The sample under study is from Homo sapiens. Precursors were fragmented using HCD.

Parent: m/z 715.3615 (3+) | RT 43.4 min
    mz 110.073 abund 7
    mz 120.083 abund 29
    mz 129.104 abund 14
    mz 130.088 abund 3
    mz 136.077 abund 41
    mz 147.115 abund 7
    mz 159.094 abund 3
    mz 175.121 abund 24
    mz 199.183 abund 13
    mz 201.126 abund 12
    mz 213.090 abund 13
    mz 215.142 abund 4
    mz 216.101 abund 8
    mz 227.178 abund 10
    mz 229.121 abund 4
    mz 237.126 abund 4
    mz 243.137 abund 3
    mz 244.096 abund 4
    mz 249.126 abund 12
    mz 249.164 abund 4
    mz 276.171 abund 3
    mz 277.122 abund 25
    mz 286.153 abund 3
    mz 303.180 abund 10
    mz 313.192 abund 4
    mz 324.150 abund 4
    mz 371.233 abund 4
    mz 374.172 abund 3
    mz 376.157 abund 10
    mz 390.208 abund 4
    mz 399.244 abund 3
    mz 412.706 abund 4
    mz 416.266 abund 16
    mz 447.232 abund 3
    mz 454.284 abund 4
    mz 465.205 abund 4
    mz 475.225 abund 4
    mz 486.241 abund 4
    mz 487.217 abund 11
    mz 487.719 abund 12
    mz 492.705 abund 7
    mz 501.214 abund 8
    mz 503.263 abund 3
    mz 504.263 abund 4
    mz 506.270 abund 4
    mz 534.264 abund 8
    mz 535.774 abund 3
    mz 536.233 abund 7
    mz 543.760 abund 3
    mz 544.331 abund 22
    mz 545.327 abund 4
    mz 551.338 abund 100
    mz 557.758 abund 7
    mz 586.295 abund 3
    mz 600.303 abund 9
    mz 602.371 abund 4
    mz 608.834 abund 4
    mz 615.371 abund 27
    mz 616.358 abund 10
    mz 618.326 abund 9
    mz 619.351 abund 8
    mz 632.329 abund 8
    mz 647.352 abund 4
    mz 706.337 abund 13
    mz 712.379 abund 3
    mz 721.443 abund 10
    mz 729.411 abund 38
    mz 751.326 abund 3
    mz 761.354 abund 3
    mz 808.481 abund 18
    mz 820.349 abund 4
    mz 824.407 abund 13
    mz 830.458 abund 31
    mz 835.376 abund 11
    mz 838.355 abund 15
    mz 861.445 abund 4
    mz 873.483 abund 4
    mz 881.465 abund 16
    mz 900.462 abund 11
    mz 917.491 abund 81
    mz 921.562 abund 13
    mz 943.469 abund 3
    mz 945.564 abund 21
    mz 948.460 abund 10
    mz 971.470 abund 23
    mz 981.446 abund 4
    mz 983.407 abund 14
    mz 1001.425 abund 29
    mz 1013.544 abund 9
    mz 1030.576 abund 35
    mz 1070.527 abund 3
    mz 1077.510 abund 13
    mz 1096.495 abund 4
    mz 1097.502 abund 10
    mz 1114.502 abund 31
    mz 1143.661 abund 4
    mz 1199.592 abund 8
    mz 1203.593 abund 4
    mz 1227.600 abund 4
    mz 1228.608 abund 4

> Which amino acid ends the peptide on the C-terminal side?
Arginine, R.

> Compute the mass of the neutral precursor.
2143.063 Da, which is the difference m/z − 1.00728 multiplied by 3.

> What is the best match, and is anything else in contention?
PDWHTNSYLLSTNAQLQR, 99%

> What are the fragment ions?
Imm-H 110.073, Imm-Y 136.077, Imm-W 159.094, y1 175.121, internal LL-CO 199.183, internal LS 201.126, b2 213.090, internal TN 216.101, internal LL 227.178, y2-NH3 286.153, y2 303.180, internal AQL 313.192, internal WH 324.150, internal STNA 374.172, y3-NH3 399.244, y3 416.266, b8-NH3(2+) 492.705, b8(2+) 501.214, b4 536.233, y4 544.331, b9(2+) 557.758, y5 615.371, y6-NH3 712.379, y6 729.411, b6 751.326, b7-H2O 820.349, y7 830.458, b7 838.355, y8-NH3 900.462, y8 917.491, b8-H2O 983.407, b8 1001.425, y9-NH3 1013.544, y9 1030.576, b9-H2O 1096.495, b9 1114.502, y10 1143.661, a10 1199.592, b10 1227.600, b10 M+1 1228.608

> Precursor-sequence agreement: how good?
The calculated value is m/z 715.3555, and the resulting error is +8.4 ppm.